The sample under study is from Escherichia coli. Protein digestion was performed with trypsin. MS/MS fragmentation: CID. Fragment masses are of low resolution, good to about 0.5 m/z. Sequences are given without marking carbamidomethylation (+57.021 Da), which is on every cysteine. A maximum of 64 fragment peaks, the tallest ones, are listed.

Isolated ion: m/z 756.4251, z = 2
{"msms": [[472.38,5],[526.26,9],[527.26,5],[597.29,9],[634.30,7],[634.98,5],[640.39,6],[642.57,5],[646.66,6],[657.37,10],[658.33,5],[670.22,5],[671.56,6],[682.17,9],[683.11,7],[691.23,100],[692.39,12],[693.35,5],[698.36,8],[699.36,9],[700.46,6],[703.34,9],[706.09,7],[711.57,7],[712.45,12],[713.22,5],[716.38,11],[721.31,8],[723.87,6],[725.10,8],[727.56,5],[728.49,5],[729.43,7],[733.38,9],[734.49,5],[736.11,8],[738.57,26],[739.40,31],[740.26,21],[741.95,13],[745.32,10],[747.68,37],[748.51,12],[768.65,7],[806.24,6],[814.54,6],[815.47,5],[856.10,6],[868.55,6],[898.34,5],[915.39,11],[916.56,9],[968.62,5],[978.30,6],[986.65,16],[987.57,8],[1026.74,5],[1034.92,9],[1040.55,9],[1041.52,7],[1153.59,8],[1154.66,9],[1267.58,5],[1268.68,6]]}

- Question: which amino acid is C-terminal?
  Leucine or isoleucine [L/I].

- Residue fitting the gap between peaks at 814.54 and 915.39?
  Observed 100.85, residue mass 101.05, matched to threonine (T).

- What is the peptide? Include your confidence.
  1. QGIQVATGDGILNLL [very strong, 99%]

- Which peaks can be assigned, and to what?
  472.38	y(4)
526.26	b(5)
597.29	b(6)
698.36	b(7)
739.40	y(7)-H2O
747.68	prec-H2O^2
814.54	y(8)
915.39	y(9)
986.65	y(10)
987.57	y(10) iso1
1040.55	b(11)
1041.52	b(11) iso1
1153.59	b(12)
1267.58	b(13)

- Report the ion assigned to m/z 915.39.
  Peak m/z 915.39 -> y(9): the last 9 residues (TGDGILNLL), charge 1+.